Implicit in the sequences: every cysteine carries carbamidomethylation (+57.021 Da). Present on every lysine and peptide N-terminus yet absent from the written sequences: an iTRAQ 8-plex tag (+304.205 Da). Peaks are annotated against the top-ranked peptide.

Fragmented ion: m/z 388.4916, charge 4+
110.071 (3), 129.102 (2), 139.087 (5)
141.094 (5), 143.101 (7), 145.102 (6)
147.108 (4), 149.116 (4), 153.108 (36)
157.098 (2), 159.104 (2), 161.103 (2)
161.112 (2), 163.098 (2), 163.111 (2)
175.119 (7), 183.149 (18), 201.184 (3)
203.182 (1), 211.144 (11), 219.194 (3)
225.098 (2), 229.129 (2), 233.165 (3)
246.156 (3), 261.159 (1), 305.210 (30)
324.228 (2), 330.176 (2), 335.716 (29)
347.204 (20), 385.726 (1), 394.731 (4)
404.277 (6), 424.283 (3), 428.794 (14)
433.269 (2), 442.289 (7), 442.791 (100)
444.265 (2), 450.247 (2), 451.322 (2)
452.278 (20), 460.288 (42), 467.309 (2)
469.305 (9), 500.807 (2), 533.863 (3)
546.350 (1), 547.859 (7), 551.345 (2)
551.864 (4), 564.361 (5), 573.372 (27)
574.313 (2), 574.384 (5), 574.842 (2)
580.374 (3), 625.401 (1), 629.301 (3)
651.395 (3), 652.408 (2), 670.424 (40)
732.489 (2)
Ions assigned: immonium H (110.071), tag ion (305.210), y4-H2O(2+) (385.726), y4(2+) (394.731), b1 (404.277), y5(2+) (444.265), y1 (451.322), y6(2+) (500.807), y2-H2O (546.350), b2 (551.345), y2 (564.361), y3 (651.395)
Peptide call: VFLVHSP(+15.99)K
Certainty: weak
Runners-up: none
Neutral mass: 1549.937 Da

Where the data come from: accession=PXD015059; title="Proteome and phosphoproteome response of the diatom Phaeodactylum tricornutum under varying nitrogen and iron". Species of origin: Phaeodactylum tricornutum. Experimental condition: material: cells. Digestion protease: trypsin. Measurements were performed with LTQ Orbitrap Velos as the instrument.